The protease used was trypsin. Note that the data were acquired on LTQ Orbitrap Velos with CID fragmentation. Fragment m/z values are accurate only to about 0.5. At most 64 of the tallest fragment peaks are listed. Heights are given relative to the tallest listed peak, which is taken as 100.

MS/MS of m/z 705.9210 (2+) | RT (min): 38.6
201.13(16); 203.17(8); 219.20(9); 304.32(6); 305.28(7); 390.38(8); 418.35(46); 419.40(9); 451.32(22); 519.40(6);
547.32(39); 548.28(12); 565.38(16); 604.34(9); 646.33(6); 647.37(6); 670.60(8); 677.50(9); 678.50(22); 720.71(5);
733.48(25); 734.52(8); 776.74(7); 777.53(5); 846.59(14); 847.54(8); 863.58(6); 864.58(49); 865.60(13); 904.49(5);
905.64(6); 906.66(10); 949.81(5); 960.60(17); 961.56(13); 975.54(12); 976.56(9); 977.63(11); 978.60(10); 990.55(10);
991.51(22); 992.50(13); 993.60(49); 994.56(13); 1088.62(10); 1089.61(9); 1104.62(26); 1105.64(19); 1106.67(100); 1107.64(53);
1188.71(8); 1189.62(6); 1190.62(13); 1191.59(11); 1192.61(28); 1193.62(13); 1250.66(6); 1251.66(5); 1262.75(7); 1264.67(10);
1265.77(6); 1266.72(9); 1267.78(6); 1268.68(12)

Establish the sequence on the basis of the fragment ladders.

A precursor at m/z 705.9210 with charge 2+ means a neutral mass of 1409.827 Da.

y ladder (C-terminus first), start = water + proton (19.018):
y1 451.32: +432.30 = K(+304.21)
y2 565.38: +114.06 = N
y3 678.50: +113.12 = L/I
y 864.58: +186.08 = a gap that may be W, or A + D, or E + G, or S + V (this step gives no order)
y 993.60: +129.02 = E
Delta mass, final y ion to intact peptide (MH+): 417.23 = L/I with the terminal +304.21

b fragments, read from the N-terminus, starting with one proton (1.007):
b1 418.35: +417.34 = L/I with the terminal +304.21
b2 547.32: +128.97 = E
b3 604.34: +57.02 = G
b4 733.48: +129.14 = E
b6 960.60: +227.12 = a gap that may be A + R, or L/I + N, or Q + V (this step gives no order)
Last b -> MH+ - H2O (whole peptide): 432.22 = K(+304.21)

Peptide: [iTRAQ8plex]-LEGELNK[iTRAQ8plex] | calculated mass: 1409.834 Da. Note that the steps do not separate L from I.

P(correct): 0.99
Explained peaks:
mz,ion
451.32,y1+
565.38,y2+
678.50,y3+
864.58,y5+
993.60,y6+
418.35,b1+
547.32,b2+
604.34,b3+
733.48,b4+
960.60,b6+
975.54,y6-H2O+
390.38,a1+
519.40,a2+
846.59,b5+ or y5-H2O+
419.40,b1+ isotope
548.28,b2+ isotope
734.52,b4+ isotope
865.60,y5+ isotope
961.56,b6+ isotope
994.56,y6+ isotope